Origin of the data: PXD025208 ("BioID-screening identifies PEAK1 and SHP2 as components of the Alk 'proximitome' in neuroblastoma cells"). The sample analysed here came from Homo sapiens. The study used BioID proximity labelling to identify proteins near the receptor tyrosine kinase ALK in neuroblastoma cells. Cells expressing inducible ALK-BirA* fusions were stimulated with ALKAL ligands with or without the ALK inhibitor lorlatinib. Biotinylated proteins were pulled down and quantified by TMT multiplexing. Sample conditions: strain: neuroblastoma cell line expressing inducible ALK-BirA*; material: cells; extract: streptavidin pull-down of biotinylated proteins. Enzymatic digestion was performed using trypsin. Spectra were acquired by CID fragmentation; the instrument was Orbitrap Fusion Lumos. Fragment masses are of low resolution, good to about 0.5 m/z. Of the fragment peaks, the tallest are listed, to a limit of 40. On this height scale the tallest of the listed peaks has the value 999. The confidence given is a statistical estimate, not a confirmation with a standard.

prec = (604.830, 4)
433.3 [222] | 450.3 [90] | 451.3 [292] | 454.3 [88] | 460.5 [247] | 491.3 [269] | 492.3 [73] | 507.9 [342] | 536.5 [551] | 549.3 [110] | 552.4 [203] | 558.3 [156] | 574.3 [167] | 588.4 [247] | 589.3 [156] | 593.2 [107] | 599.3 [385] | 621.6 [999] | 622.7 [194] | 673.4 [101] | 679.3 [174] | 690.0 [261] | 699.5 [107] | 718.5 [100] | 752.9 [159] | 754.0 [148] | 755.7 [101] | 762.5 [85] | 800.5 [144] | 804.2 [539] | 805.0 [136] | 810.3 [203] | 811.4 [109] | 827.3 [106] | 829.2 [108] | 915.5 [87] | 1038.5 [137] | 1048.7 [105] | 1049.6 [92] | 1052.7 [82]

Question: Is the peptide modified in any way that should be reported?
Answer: Yes. What should be reported: a TMTpro tag on the N-terminus, methylthio (MMTS) blocking on C3 and a TMTpro tag on K15.

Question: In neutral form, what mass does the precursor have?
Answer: Take the m/z, subtract 1.00728, multiply what remains by 4, and you get 2415.291 Da.

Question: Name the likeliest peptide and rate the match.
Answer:
- (+304.21)-QPC(+45.99)MPMHPDRPLVIK(+304.21): 99%

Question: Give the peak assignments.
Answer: 621.6 y(8)^2 | 536.5 y(11)^3 | 804.2 y(11)^2 | 451.3 y(1) | 690.0 y(9)^2 | 588.4 b(7)^2 | 433.3 b(1) | 810.3 b(4) | 679.3 b(3) | 1038.5 b(6) | 811.4 b(4)+i | 755.7 y(10)^2

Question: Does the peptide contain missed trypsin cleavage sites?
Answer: Missed sites: 0.

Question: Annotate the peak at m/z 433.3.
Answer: The peak at m/z 433.3 belongs to b(1), i.e. the first residue (Q), charge 1+.